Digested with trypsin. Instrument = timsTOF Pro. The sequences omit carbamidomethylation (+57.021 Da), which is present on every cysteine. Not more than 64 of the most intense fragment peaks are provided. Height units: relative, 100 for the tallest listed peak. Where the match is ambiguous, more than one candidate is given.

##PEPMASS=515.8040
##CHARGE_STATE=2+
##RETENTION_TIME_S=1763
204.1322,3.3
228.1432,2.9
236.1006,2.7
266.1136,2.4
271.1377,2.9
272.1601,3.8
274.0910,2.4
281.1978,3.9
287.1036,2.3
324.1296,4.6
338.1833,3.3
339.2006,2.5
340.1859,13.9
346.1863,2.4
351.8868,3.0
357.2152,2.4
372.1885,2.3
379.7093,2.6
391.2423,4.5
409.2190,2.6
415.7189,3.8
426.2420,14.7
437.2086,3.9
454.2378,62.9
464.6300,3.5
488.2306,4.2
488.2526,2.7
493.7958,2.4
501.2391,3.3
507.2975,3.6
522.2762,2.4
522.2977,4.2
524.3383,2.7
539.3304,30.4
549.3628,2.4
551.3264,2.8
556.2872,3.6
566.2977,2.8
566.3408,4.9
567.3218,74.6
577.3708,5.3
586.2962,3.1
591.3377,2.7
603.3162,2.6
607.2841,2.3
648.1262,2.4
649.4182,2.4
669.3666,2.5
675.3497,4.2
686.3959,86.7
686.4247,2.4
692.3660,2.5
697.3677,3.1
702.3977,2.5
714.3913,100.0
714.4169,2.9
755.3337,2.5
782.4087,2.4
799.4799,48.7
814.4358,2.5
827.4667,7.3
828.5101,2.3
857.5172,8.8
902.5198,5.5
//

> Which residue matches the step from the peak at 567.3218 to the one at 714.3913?
The peaks are 147.0695 apart, matching phenylalanine (F) with residue mass 147.0684.

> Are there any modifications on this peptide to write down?
Nope.

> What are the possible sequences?
ARPELFIGK (very high)

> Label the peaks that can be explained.
  204.13 y2
  228.14 b2
  340.19 internal-PEL
  426.24 a4
  437.21 b4-17
  454.24 b4
  507.30 precursor-17^2
  539.33 a5
  567.32 b5
  577.37 y5
  686.40 a6
  697.37 b6-17
  714.39 b6
  799.48 a7
  827.47 b7

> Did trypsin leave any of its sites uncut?
Zero.

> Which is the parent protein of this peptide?
LOW QUALITY PROTEIN: sodium-coupled monocarboxylate transporter 1-like (LOC109091868, A0A9Q9Y6Y8, Cyprinus carpio), residues 550 to 558 (other genes whose proteins hold it: 8).